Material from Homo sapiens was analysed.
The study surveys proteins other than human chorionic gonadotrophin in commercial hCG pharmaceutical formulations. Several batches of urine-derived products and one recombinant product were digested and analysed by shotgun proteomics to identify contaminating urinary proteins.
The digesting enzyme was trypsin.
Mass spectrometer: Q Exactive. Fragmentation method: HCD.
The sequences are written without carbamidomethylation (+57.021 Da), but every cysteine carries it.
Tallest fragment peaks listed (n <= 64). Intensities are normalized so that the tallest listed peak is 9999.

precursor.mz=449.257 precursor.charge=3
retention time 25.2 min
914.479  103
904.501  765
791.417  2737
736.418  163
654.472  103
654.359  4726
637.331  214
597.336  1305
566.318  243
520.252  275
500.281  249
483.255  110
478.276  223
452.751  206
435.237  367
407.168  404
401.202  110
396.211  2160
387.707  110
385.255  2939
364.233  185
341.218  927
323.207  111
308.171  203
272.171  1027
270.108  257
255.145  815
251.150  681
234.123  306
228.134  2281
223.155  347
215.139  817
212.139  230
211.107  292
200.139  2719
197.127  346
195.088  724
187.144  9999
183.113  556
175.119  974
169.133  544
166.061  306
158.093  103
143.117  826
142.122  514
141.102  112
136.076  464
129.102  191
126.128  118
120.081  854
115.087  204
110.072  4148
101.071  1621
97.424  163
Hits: {"TLNLLHGPDLPR": 0.99}
Modifications: none | Formula: C60H100N18O17 | Calculated monoisotopic mass: 1344.7514 Da | Bond coverage: 9 of 11 | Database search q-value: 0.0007 | Specificity: one end was not made by the enzyme | Order not shown by the fragments: T1-L2, N3-L4
Assignments:
y1: 175.12
y2: 272.17
y3: 385.26
y4: 500.28
y5: 597.34
y6: 654.36
y7: 791.42
y7^2: 396.21
y8: 904.50
y8^2: 452.75
y10^2: 566.32
b2: 215.14
y1-NH3: 158.09
y2-NH3: 255.15
y4-NH3: 483.26
y6-NH3: 637.33
b2-H2O: 197.13
a2: 187.14
internal-HG: 195.09
internal-LN-CO: 200.14
internal-LH-CO: 223.16
internal-LN: 228.13
internal-LH: 251.15
internal-GPD: 270.11
internal-LHG: 308.17
internal-LNL: 341.22
internal-LLH: 364.23
internal-HGPD: 407.17
internal-NLLH: 478.28
immonium H: 110.07